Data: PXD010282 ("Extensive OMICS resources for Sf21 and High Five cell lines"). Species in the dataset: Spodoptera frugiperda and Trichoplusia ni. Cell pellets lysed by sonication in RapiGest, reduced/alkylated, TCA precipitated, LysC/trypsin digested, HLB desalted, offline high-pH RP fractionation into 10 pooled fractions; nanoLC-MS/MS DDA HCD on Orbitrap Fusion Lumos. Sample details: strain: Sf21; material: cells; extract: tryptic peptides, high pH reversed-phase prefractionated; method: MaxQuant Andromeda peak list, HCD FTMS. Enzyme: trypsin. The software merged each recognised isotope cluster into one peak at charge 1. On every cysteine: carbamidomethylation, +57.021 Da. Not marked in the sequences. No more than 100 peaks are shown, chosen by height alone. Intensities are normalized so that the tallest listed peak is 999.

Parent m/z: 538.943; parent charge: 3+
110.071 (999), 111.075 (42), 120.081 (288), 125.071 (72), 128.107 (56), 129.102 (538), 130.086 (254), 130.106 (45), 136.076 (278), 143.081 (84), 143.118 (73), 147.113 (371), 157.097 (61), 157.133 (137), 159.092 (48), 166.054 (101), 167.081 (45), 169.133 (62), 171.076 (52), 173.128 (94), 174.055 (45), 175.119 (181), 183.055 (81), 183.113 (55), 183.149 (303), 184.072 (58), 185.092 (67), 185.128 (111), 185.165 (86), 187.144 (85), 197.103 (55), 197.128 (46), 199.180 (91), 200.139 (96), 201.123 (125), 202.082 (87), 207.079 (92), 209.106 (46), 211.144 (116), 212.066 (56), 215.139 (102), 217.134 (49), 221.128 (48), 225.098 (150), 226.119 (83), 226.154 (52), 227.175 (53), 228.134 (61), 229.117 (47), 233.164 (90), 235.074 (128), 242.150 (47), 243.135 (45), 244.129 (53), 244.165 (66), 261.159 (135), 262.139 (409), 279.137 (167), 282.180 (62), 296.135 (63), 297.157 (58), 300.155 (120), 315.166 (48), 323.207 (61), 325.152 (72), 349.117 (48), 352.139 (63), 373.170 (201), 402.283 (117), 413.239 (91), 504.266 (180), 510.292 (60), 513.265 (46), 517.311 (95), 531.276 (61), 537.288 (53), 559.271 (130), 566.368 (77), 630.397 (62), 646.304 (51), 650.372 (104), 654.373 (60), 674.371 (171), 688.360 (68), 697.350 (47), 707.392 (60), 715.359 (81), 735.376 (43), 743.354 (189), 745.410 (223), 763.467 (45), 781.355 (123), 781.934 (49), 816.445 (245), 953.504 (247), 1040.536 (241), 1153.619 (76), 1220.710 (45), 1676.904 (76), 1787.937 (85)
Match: M[+15.9949]SNLLSHAAGILEDK
Confidence: secure
Modified residues: oxidation on M1; Intensity explained: 43%; Neutral mass: 1613.807 Da; Order not shown by the fragments: M1-S2, G10-I11, L12-E13
Assigned peaks: 147.11 (y1 +K) | 262.14 (y2 +D) | 504.27 (y4 +LE) | 674.37 (y6 +GI) | 745.41 (y7 +A) | 816.45 (y8 +A) | 953.50 (y9 +H) | 1040.54 (y10 +S) | 1153.62 (y11 +L) | 235.07 (b2 +M[+15.9949]S) | 349.12 (b3 +N) | 129.10 (y1-H2O) | 130.09 (y1-NH3) | 244.13 (y2-H2O) | 373.17 (y3-H2O) | 171.08 (b2-CH4SO) | 735.38 (b7-CH4SO) | 207.08 (a2) | 242.15 (internal-AGI) | 296.14 (internal-SHA) | 297.16 (internal-SNL-H2O) | 315.17 (internal-SNL) | 413.24 (internal-GILE) | 110.07 (H immonium) | 111.08 (H immonium+i) | 130.11 (y1-H2O+i)